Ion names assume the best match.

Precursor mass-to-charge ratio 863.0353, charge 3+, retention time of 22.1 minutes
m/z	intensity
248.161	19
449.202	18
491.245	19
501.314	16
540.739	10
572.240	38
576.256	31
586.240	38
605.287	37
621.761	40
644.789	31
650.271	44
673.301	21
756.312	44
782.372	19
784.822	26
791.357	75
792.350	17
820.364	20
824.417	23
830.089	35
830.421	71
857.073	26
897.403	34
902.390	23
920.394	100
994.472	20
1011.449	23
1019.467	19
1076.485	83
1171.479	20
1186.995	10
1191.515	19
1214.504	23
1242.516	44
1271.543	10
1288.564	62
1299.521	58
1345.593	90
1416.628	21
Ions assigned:
248.161	y2
491.245	y5
605.287	y6
791.357	y8
920.394	y9
1019.467	y10
1076.485	y11
1191.515	y12
1288.564	y13
644.789	y13^2+
1345.593	y14
673.301	y14^2+
1416.628	y15
782.372	b7
897.403	b8
449.202	b8^2+
1011.449	b9
1171.479	b10
586.240	b10^2+
1242.516	b11
621.761	b11^2+
1299.521	b12
650.271	b12^2+
756.312	b14^2+
784.822	b15^2+
902.390	y9-H2O
1271.543	y13-NH3
Sequence: NTMARHADNC(cam)AGPDGVEGENGGETK 99%
Precursor mass error: +0.7 ppm
Share of listed intensity explained: 75%
Cleavages seen: 14 of 24
Organism: Homo sapiens
Observed mass: 2586.084 Da
Residues whose order the peaks leave open: N1-A7, G18-E19, G21-E23, T24-K25

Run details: The sample derives from Homo sapiens. Experimental condition: strain: U2OS; treatment: hydroxyurea; time: 24 h; extract: His10-SUMO-2 conjugate purification (denaturing). Protease used: trypsin. MS/MS fragmentation: HCD.